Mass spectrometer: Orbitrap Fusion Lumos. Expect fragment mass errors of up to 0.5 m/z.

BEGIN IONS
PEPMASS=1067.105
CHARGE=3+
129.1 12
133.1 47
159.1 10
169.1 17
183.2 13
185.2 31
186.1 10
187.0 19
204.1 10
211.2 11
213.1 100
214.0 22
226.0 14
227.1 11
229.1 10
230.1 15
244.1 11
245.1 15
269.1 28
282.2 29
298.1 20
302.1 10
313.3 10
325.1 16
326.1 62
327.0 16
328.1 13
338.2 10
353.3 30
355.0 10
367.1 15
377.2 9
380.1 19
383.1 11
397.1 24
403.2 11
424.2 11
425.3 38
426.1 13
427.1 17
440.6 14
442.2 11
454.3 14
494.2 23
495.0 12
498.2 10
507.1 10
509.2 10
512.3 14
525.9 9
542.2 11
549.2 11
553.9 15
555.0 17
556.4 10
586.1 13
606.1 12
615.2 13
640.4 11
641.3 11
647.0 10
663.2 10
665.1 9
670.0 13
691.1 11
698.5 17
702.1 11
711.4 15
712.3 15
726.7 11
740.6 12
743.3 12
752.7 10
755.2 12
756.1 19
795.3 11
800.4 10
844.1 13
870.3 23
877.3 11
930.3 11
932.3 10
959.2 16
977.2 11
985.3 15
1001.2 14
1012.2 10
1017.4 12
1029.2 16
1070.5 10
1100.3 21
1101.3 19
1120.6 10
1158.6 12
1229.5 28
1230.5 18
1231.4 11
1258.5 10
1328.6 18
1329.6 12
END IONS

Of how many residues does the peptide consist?
29 residues.

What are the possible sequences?
APLATGEDDDDEVPDLVENFDEAS[Phospho]KNEAN (high, 99%)

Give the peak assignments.
ion	m/z
y1+	133.1
b2+	169.1
y2-NH3+	187.0
y2+	204.1
b3+	282.2
b4+	353.3
b5+	454.3
b7+	640.4
y7-H2O+	795.3
b10+	985.3
b12+	1229.5
b12+ 13C	1230.5

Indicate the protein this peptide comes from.
Transcription factor BTF3 (Btf3, Q64152), residues 176 to 204.